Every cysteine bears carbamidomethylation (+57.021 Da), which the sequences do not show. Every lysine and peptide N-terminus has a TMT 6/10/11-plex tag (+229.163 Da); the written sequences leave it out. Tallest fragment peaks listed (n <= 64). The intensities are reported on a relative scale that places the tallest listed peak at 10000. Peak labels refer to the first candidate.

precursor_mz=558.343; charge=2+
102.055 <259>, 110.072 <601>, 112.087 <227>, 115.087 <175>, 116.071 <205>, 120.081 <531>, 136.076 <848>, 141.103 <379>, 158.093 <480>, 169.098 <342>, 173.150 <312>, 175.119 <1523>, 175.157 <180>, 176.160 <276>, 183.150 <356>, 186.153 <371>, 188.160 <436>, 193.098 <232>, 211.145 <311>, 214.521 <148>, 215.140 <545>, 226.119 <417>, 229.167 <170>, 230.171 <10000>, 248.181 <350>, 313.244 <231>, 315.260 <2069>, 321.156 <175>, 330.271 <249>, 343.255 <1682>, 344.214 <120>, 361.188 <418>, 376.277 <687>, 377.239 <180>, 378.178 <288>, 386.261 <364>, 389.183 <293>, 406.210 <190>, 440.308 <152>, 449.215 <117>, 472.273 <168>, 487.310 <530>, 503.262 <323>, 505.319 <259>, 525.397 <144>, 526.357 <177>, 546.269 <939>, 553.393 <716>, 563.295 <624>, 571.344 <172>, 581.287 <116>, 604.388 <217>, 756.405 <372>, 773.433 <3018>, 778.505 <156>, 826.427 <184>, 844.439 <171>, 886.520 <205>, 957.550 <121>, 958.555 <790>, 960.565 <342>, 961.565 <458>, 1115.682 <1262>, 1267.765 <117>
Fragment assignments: 230.17 (whole tag); 773.43 (y7); 315.26 (a1); 343.26 (b1); 175.12 (y1); 1115.68 (p); 546.27 (y5-17); 136.08 (Imm-Y); 553.39 (b3); 563.30 (y5); 158.09 (y1-17); 226.12 (PAG internal); 756.41 (y7-17); 389.18 (PAGY internal); 378.18 (y3-17); 112.09 (Imm-R-17); 321.16 (y2-17); 778.51 (b6); 440.31 (b2); 525.40 (a3); 449.22 (y4-17)
Peptide matches:
* IPLPAGYR | 95%
Modifications: only the fixed ones
Theoretical neutral mass: 1114.6702 Da
Bond coverage: 5 of 7
Source protein: Lanosterol synthase (LSS, P48449)
Position in protein: 117-124
Protein's organism: Homo sapiens
Order not fixed by the main ion series: P4-G6

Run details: organism=Homo sapiens. Proteolysis was carried out with trypsin. Analysis was carried out on Q Exactive HF-X. Charge deconvolution was applied to those fragments whose charge was readable.